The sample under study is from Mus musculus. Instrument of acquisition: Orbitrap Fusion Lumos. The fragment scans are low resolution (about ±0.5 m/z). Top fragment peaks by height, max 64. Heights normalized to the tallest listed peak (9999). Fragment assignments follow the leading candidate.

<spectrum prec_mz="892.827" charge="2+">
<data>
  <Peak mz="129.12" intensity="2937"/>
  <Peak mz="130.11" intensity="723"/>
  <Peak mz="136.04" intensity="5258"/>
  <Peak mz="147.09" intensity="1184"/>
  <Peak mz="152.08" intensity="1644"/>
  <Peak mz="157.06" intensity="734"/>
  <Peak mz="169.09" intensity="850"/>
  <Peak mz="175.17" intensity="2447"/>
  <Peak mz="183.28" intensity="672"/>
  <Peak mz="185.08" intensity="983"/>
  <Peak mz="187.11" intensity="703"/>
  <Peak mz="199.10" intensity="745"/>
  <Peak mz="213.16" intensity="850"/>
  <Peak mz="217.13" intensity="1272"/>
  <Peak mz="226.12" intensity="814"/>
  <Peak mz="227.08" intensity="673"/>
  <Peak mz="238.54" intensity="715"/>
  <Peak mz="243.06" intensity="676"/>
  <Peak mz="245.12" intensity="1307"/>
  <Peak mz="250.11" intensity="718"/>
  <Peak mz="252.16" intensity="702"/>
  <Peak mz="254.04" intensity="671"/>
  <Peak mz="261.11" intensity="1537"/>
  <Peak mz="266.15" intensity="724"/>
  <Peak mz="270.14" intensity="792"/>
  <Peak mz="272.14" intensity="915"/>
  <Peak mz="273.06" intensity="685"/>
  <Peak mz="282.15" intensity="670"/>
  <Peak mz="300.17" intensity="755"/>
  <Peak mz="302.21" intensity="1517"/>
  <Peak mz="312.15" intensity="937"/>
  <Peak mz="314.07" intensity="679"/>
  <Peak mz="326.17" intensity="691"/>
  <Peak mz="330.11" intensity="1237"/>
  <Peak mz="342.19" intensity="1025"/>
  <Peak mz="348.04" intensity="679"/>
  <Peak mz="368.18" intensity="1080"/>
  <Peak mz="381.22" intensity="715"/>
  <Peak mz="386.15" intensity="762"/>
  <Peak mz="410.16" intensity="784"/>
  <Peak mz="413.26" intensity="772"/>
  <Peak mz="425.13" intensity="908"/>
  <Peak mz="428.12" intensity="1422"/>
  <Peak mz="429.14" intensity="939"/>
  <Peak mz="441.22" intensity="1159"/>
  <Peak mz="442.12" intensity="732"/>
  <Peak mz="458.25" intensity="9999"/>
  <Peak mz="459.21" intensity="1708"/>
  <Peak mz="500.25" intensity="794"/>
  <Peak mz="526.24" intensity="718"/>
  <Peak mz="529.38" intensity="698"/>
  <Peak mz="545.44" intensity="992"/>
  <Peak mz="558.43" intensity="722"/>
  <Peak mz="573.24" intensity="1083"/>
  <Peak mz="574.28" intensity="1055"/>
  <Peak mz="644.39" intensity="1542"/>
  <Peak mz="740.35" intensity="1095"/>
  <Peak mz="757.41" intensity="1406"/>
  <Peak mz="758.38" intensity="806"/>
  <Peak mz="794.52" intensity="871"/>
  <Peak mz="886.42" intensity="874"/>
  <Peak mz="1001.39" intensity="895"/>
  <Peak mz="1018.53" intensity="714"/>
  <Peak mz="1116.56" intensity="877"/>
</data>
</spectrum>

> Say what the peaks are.
175.17 [y1] | 458.25 [y4] | 573.24 [y5] | 644.39 [y6] | 757.41 [y7] | 886.42 [y8] | 1001.39 [y9] | 1116.56 [y10] | 245.12 [b2] | 302.21 [b3] | 157.06 [y1-H2O] | 272.14 [y2-H2O] | 441.22 [y4-NH3] | 740.35 [y7-NH3] | 217.13 [a2] | 459.21 [y4 M+1] | 758.38 [y7 M+1]

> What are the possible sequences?
DEGAS[Phospho]EDDELADPADR
Assignment confidence: confident, 99%

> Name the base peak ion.
m/z 458.25 = y4; the last 4 residues (PADR), charge 1+.